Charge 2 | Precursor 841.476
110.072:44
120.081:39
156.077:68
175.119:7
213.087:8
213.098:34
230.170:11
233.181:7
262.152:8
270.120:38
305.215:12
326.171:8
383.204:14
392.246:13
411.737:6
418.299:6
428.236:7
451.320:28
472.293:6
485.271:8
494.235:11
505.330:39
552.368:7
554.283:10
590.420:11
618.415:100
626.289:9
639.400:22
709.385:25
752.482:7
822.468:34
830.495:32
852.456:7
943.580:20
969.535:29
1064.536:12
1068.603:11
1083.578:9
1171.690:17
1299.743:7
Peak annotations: 156.077: y1, 213.098: y2, 270.120: y3, 383.204: y4, 626.289: y6, 852.456: y8, 1064.536: y10, 392.246: b1, 505.330: b2, 618.415: b3, 830.495: b5, 943.580: b6, 1171.690: b8, 1299.743: b9, 494.235: y5-NH3, 590.420: a3, 213.087: int. PD, 326.171: int. IPD, 554.283: int. PDILD, 110.072: imm H, 305.215: whole tag
Peptide matches:
- (tmtpro)-SLIPDILDQLGGH 0.99
Matched intensity: 65%
Cleavages seen: 11 of 12
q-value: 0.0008
Protein: Laminin subunit alpha-4 (LAMA4, A0A9F2R0Q6)
Taxon: Python bivittatus
Specificity: one end was not made by the enzyme
Order taken from the database: P4-D5

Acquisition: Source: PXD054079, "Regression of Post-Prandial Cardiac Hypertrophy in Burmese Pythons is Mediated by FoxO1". Taxon: Python bivittatus. Recorded for this sample: material: heart ventricle tissue; mixed: pooled feeding timepoints (TMT multiplex). The digest was prepared with trypsin. Instrument: Q Exactive HF-X. Fragments with a clear isotope pattern were recalculated as singly charged ions.